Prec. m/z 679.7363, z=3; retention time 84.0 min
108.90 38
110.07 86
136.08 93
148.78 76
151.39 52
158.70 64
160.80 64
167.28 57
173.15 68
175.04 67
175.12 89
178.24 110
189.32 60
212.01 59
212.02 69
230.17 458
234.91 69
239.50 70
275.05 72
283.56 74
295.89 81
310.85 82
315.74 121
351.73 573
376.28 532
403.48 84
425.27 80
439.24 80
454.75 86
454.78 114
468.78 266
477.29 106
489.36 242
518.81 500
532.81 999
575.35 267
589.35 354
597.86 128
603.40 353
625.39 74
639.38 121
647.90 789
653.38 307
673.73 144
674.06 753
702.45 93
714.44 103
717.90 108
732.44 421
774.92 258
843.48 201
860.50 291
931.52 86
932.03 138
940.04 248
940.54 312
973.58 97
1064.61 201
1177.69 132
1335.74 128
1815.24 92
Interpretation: [+229.1629]-K[+229.1629]DFSQLQENLK[+229.1629] [near certain]
Elemental formula: C83[13C]12H156N19[15N]3O26
Theoretical neutral mass: 2036.1875 Da
Error: -0.2 ppm
Intensity explained: 59%
Bonds covered: 9 of 10
Protein match: SAP domain-containing protein (CCAR1, A0ABI7XTY3)
Protein positions: 1073-1083
Protein's organism: Felis catus
Interpreted peaks: cleaved tag (230.17), b2 2+ (351.73), y1 (376.28), b3 2+ (425.27), b4 2+ (468.78), y2 (489.36), b5 2+ (532.81), b6 2+ (589.35), y3 (603.40), b7 2+ (653.38), parent-H2O 3+ (673.73), parent-NH3 3+ (674.06), b2 (702.45), y4-H2O (714.44), b8 2+ (717.90), y4 (732.44), b9 2+ (774.92), y5-NH3 (843.48), y5 (860.50), y6 (973.58), b5 (1064.61), b6 (1177.69), y9 (1335.74)

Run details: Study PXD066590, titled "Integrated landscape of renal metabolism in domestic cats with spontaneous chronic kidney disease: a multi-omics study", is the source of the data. Organism(s): Felis catus. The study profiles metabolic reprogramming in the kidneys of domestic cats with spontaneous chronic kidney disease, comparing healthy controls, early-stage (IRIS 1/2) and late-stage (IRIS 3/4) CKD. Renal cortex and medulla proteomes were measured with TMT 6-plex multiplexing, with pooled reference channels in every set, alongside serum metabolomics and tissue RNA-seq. Sample details: material: kidney medulla. The enzyme used for digestion was trypsin. Run on Orbitrap Fusion Lumos.